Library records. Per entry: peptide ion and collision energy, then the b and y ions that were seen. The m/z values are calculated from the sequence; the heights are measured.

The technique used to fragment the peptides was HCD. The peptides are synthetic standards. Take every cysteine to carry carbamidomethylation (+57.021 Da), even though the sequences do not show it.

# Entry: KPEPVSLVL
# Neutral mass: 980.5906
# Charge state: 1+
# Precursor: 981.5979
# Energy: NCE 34
M/Z	Relative intensity	ion
132.102	2	y1
226.155	39	b2
231.170	9	y2
355.198	89	b3
431.286	4	y4
452.250	9	b4
551.319	57	b5
627.408	54	y6
638.351	29	b6
751.435	100	b7
756.450	5	y7
850.503	86	b8
853.503	13	y8

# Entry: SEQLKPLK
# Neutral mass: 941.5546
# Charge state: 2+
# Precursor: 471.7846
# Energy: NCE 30
M/Z	Relative intensity	ion
147.113	66	y1
217.082	73	b2
260.197	14	y2
345.140	46	b3
357.250	100	y3
363.747	13	y6++
428.269	9	y7++
458.225	14	b4
485.345	41	y4
598.429	41	y5
683.372	7	b6
726.487	57	y6
796.456	13	b7

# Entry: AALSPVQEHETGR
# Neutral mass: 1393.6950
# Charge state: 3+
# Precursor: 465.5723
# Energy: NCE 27
M/Z	Relative intensity	ion
143.081	11	b2
256.166	6	b3
333.188	3	y3
343.198	4	b4
428.699	4	y7++
462.231	3	y4
478.233	7	y8++
526.760	100	y9++
570.276	74	y10++
599.290	6	y5
626.818	27	y11++
662.336	4	y12++
728.332	5	y6
856.391	8	y7
955.459	2	y8
1052.512	2	y9

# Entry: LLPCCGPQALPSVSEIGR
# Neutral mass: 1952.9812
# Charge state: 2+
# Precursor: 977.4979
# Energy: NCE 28
M/Z	Relative intensity	ion
232.140	2	y2
345.224	1	y3
561.299	4	y5
735.872	1	y14++
844.452	26	y8
864.414	100	y16++
920.956	3	y17++
957.536	6	y9
997.459	2	b9
1028.573	4	y10
1110.543	4	b10
1253.685	4	y12
1310.706	5	y13
1470.737	3	y14

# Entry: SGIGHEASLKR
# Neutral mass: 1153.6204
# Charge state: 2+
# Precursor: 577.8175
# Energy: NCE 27
M/Z	Relative intensity	ion
175.119	47	y1
258.145	14	b3
315.166	10	b4
420.738	47	y7++
449.249	100	y8++
452.225	26	b5
503.330	14	y4
505.791	32	y9++
534.301	18	y10++
574.367	40	y5
581.268	40	b6
652.305	12	b7
703.410	50	y6
840.469	23	y7
852.421	12	b9
897.490	28	y8
980.516	15	b10

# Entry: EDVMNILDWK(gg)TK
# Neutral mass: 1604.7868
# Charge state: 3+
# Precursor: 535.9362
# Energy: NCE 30
M/Z	Relative intensity	ion
147.113	6	y1
245.077	7	b2
248.160	15	y2
338.692	4	y4++
344.145	10	b3
396.206	3	y5++
452.748	5	y6++
475.186	4	b4
490.298	26	y3
509.290	5	y7++
566.311	4	y8++
589.229	19	b5
631.832	6	y9++
676.378	38	y4
702.313	17	b6
791.405	100	y5
904.489	48	y6
1017.573	7	y7
1131.616	5	y8

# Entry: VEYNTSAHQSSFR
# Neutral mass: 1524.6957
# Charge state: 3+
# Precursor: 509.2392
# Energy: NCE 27
M/Z	Relative intensity	ion
175.119	1	y1
229.118	25	b2
381.188	3	y6++
409.219	1	y3
416.707	2	y7++
460.223	5	y8++
496.251	5	y4
510.746	13	y9++
559.249	4	b10++
567.768	20	y10++
624.310	6	y5
649.300	100	y11++
713.821	33	y12++
761.369	7	y6
832.406	4	y7
919.438	4	y8
1020.486	3	y9

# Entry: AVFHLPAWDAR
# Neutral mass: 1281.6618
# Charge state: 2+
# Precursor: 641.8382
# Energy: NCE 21
M/Z	Relative intensity	ion
171.113	4	b2
175.119	1	y1
246.156	46	y2
318.181	3	b3
361.183	1	y3
455.240	22	b4
483.251	27	y8++
556.785	40	y9++
568.324	71	b5
606.320	4	y10++
715.352	100	y6
828.436	26	y7
922.493	1	b8
965.495	9	y8
1037.520	28	b9
1112.564	2	y9

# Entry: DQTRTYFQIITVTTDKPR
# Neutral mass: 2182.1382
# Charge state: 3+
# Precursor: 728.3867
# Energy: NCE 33
M/Z	Relative intensity	ion
175.119	6	y1
244.093	6	b2
258.150	2	y4++
272.172	12	y2
308.674	2	y5++
345.140	1	b3
359.198	9	y6++
383.180	2	b6++
400.267	39	y3
408.732	5	y7++
456.714	10	b7++
459.256	9	y8++
501.242	3	b4
515.294	8	y4
515.798	8	y9++
520.743	26	b8++
572.340	2	y10++
577.285	11	b9++
602.289	4	b5
616.341	21	y5
684.351	6	b11++
709.904	2	y12++
717.389	65	y6
765.353	24	b6
816.457	37	y7
912.421	30	b7
917.505	100	y8
920.010	2	y15++
956.494	1	b16++
1030.589	44	y9
1040.480	76	b8
1143.673	9	y10
1153.564	37	b9
1266.648	7	b10
1367.695	3	b11
1466.764	2	b12

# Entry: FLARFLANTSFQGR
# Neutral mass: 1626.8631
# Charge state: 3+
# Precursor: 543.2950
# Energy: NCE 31
M/Z	Relative intensity	ion
175.119	8	y1
232.140	17	y2
244.653	1	b4++
254.137	5	y4++
261.160	18	b2
297.653	2	y5++
318.187	3	b5++
332.197	2	b3
348.177	2	y6++
360.199	32	y3
374.729	3	b6++
410.247	2	b7++
467.269	5	b8++
488.298	9	b4
507.267	74	y4
517.793	6	b9++
594.299	80	y5
635.366	13	b5
648.844	6	y11++
684.363	100	y12++
695.347	35	y6
740.905	22	y13++
748.450	24	b6
809.390	22	y7
819.488	42	b7
880.427	9	y8
933.531	30	b8
1034.578	2	b9
1121.610	2	b10

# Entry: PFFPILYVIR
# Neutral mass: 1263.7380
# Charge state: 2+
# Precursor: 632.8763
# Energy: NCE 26
M/Z	Relative intensity	ion
175.119	2	y1
245.128	63	b2
392.197	34	b3
437.281	10	y7++
489.250	2	b4
510.816	23	y8++
550.335	7	y4
602.334	1	b5
663.419	7	y5
715.418	2	b6
776.503	6	y6
873.556	100	y7
1020.624	38	y8
1167.693	8	y9

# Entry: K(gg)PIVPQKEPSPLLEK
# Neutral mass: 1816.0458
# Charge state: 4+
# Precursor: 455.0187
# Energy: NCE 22
M/Z	Relative intensity	ion
147.113	3	y1
276.155	3	y2
276.679	4	b4++
300.192	40	y5++
340.198	6	b2
389.239	17	y3
392.234	3	y7++
406.900	3	b10+++
422.575	39	y11+++
439.250	2	b11+++
453.282	61	b3
502.324	9	y4
517.803	15	b8++
520.803	3	y9++
525.643	1	y14+++
552.350	30	b4
566.330	7	b9++
584.832	3	y10++
599.376	31	y5
609.846	41	b10++
633.359	100	y11++
682.893	3	y12++
686.408	1	y6
714.914	2	b12++
739.435	2	y13++
777.462	2	b6
783.461	5	y7
912.504	2	y8
1040.599	3	y9

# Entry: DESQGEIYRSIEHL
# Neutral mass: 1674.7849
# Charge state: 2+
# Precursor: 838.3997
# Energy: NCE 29
M/Z	Relative intensity	ion
132.102	2	y1
245.077	42	b2
269.161	100	y2
332.109	12	b3
398.203	25	y3
460.167	2	b4
511.287	3	y4
517.189	6	b5
598.320	8	y5
608.820	9	y10++
646.231	8	b6
672.849	18	y11++
716.365	58	y12++
754.421	15	y6
772.852	69	b13++
780.886	36	y13++
917.484	28	y7
1030.568	21	y8
1078.480	7	b9
1159.611	11	y9
1165.512	8	b10
1216.632	36	y10
1278.596	19	b11
1344.691	6	y11
1407.639	51	b12
1431.723	3	y12

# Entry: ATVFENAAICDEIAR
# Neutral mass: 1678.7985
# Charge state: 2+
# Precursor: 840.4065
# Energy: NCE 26
M/Z	Relative intensity	ion
173.092	7	b2
175.119	7	y1
246.156	14	y2
272.160	16	b3
359.240	8	y3
419.229	10	b4
488.283	9	y4
548.271	7	b5
566.774	3	y10++
603.310	16	y5
631.296	1	y11++
662.314	8	b6
704.830	12	y12++
733.352	15	b7
754.364	4	y13++
763.340	83	y6
804.389	7	b8
876.424	72	y7
917.473	4	b9
947.461	100	y8
1018.499	48	y9
1132.542	72	y10
1261.584	50	y11
1408.653	37	y12
1507.721	4	y13